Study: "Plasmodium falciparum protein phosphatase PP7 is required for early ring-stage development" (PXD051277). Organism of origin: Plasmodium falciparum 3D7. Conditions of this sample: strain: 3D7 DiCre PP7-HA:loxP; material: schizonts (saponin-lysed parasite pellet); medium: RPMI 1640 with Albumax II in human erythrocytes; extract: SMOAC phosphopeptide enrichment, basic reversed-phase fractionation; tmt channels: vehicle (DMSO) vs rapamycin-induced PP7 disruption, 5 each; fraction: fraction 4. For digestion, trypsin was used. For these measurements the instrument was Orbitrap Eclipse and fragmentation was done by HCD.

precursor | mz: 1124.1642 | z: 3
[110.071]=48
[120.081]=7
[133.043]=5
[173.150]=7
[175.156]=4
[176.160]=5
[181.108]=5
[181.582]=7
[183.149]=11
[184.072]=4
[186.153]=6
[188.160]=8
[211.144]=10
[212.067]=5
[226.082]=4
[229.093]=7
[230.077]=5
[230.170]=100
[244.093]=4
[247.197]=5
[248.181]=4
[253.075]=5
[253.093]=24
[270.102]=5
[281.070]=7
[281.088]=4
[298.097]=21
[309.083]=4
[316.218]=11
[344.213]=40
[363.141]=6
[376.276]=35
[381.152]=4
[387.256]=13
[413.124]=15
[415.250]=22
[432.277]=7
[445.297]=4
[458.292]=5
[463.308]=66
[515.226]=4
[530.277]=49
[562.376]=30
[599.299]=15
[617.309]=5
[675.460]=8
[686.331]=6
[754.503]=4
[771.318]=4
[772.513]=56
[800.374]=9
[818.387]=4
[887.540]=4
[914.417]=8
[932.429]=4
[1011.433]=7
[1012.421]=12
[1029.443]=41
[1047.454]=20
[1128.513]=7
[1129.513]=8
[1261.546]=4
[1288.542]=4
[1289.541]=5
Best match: (tmt)-NADSS(ph)NNDVC(cam)HDQNNNNFNDPLVSK(tmt), 90%; alternatively (tmt)-NADS(ph)SNNDVC(cam)HDQNNNNFNDPLVSK(tmt), 5%
The fragments leave the site open.
PTMs: a TMT 6/10/11-plex tag on the N-terminus, phosphorylation on S5, carbamidomethylation on C10 and a TMT 6/10/11-plex tag on K25
Calculated mass: 3369.4723 Da
Intensity explained: 82%
Bond coverage: 10 of 24
Protein's organism: Plasmodium falciparum
Matched peaks, taking the likeliest candidate: 376.276 [y1]; 463.308 [y2]; 562.376 [y3]; 675.460 [y4]; 772.513 [y5]; 887.540 [y6]; 344.213 [b1]; 415.250 [b2]; 530.277 [b3]; 617.309 [b4]; 445.297 [y2-H2O]; 754.503 [y5-H2O]; 599.299 [b4-H2O]; 686.331 [b5-H3PO4]; 800.374 [b6-H3PO4]; 914.417 [b7-H3PO4]; 1029.443 [b8-H3PO4]; 1128.513 [b9-H3PO4]; 1288.542 [b10-H3PO4]; 316.218 [a1]; 387.256 [a2]; 183.149 [internal PL-CO]; 211.144 [internal PL]; 229.093 [internal NN]; 230.077 [internal ND]; 244.093 [internal DQ]; 253.093 [internal HD]; 270.102 [internal C(cam)H-CO]; 298.097 [internal C(cam)H]; 381.152 [internal HDQ]; 413.124 [internal C(cam)HD]; 110.071 [immonium H]; 120.081 [immonium F]; 133.043 [immonium C(cam)]; 230.170 [cleaved tag]; 1129.513 [b9-H3PO4 isotope]; 1289.541 [b10-H3PO4 isotope]